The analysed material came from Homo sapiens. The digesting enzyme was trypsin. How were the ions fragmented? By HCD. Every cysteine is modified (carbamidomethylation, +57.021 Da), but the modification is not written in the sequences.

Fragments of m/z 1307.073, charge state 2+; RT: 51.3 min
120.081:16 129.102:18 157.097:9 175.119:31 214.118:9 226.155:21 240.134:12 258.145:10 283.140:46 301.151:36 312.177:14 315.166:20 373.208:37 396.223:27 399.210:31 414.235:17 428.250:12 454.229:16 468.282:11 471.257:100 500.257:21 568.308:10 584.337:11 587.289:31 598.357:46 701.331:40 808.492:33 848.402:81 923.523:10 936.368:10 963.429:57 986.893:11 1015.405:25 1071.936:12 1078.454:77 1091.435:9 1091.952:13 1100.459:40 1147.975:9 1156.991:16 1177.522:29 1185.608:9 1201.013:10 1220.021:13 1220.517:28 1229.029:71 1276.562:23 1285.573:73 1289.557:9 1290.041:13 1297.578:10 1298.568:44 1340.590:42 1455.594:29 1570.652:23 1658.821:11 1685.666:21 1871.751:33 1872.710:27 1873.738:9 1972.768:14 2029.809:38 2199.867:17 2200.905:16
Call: (carb)-IGSLGLGTGEDDDYVDDFNSTSHR [confident, 99%]
PTMs: carbamylation on the N-terminus | Elemental formula: C108H161N31O45 | Calculated monoisotopic mass: 2612.1263 Da | Matched intensity: 72% | Bond coverage: 21 of 23 | From protein: Centrosomal protein 43 (CEP43, O95684) | Position in protein: 324-347 | Taxon: Homo sapiens | Residues the ladder does not order: G9-E10
Identified fragments:
120.081 F immonium
129.102 a1
157.097 b1
175.119 y1
214.118 b2
240.134 internal GSL-18
258.145 internal GSL
283.140 b3-18
301.151 b3
312.177 y2
315.166 internal GSLG
396.223 b4-18
399.210 y3
414.235 b4
471.257 b5
500.257 y4
584.337 b6
587.289 y5
701.331 y6
848.402 y7
936.368 y16^2
963.429 y8
986.893 y17^2
1015.405 y18^2
1071.936 y19^2
1078.454 y9
1091.952 y20-17^2
1100.459 y20^2
1156.991 y21^2
1177.522 y10
1220.021 b23^2
1220.517 y23-17^2
1229.029 y23^2
1298.568 precursor-17^2
1340.590 y11
1570.652 y13
1685.666 y14
1871.751 y16
1972.768 y17
2029.809 y18